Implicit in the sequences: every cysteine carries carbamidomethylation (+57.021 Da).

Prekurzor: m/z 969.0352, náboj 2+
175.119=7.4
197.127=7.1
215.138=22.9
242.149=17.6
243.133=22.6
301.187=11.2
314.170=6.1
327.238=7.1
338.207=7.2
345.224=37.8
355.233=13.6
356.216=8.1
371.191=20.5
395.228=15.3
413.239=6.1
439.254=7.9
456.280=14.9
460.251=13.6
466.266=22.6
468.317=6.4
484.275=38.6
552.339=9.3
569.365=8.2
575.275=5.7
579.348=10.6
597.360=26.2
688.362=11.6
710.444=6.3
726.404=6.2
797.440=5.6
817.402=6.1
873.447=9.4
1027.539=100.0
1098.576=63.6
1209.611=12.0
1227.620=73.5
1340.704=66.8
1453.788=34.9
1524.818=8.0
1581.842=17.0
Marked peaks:
175.119,y1 +R
345.224,y3 +GL
460.251,y4 +D
575.275,y5 +D
688.362,y6 +L
817.402,y7 +E
1027.539,y9 +PL
1098.576,y10 +A
1227.620,y11 +E
1340.704,y12 +L
1453.788,y13 +L
1524.818,y14 +A
1581.842,y15 +G
243.133,b2 +EI
356.216,b3 +L
413.239,b4 +G
484.275,b5 +A
597.360,b6 +L
710.444,b7 +L
1209.611,y11-H2O
338.207,b3-H2O
395.228,b4-H2O
466.266,b5-H2O
579.348,b6-H2O
215.138,a2
456.280,a5
569.365,a6
242.149,LGA internal
314.170,LEA internal
355.233,ILGA internal
Sequences that fit: {"EILGALLEAPLELDDGLR": "high"}
Modified residues: none
Chemical formula: C86H145N21O29
Monoisotopic mass: 1936.0517 Da
Explained intensity: 89%
From protein: Pyochelin synthetase PchE (pchE, G3XCV2)
Taxon: Pseudomonas aeruginosa
Measured neutral mass: 1936.056 Da

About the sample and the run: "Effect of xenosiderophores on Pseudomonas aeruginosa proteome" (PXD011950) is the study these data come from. Sample origin: Pseudomonas aeruginosa PAO1. Experimental condition: strain: PAO1; material: cell lysate; medium: iron-starvation medium. Enzyme used for proteolysis: trypsin. The measurements were made on Q Exactive.